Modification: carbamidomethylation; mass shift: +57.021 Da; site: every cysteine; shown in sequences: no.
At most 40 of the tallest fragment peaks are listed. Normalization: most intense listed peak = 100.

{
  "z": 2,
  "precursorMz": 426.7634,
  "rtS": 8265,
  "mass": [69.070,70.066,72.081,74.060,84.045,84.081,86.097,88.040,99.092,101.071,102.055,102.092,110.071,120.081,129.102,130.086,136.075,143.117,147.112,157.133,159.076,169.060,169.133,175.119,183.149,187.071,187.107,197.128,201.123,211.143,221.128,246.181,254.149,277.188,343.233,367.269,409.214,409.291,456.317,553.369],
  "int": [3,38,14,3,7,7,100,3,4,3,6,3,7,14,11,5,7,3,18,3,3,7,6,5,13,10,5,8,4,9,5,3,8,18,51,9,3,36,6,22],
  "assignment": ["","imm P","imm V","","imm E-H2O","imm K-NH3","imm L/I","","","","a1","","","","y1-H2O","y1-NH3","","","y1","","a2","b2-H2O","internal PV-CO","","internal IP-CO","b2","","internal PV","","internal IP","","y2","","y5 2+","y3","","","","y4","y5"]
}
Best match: EGIPLPVK, confident
Modifications: none | Molecular formula: C40H69N9O11 | Theoretical neutral mass: 851.5117 Da | Mass error: +0.7 ppm | Protein: Large ribosomal subunit protein uL11 (mrpl11, Q6DGU3) | Residues: 62-69 | Order taken from the database: E1-G2

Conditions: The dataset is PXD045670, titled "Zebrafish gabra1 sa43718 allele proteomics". Sample source (organism): Danio rerio. Experimental condition: material: whole brain homogenate. Digestion protease: trypsin. Instrument = Q Exactive.